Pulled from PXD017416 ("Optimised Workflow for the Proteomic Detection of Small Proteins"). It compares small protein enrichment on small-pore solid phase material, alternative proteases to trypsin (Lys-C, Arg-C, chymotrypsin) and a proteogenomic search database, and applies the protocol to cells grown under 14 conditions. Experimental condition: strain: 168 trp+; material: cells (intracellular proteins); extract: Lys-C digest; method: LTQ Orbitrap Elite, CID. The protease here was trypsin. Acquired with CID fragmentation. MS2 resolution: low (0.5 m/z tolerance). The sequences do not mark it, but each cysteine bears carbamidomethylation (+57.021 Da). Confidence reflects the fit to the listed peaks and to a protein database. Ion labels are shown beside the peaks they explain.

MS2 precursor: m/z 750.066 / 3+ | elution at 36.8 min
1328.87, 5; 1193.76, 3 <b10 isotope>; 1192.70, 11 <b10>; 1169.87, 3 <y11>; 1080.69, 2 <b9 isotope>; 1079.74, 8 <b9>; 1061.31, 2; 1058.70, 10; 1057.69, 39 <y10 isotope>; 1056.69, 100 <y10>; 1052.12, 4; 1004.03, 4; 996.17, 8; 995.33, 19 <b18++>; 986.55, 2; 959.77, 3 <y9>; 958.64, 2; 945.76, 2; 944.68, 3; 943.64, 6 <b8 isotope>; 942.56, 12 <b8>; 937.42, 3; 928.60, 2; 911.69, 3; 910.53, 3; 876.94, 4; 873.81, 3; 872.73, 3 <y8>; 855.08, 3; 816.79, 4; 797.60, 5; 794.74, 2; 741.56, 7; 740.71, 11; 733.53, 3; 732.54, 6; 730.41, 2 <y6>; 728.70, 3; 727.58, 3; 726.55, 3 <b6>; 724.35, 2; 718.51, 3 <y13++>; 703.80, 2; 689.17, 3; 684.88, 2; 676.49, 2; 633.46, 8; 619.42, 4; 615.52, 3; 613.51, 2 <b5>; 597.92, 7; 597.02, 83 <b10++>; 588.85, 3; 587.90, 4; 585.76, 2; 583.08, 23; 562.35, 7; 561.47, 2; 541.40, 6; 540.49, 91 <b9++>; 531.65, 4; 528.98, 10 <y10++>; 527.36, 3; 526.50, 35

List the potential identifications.
VNNREISEHIPSAALIEDIK
Reliability: confident

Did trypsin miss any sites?
1, on the C-terminal side of R4.

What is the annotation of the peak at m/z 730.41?
What appears at m/z 730.41 is y6, namely the last 6 residues (LIEDIK), charge 1+.

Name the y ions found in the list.
y6, y8, y9, y10, y11 and y13.

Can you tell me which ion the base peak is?
The ion y10 gives the peak at m/z 1056.69; it corresponds to the last 10 residues (PSAALIEDIK), charge 1+.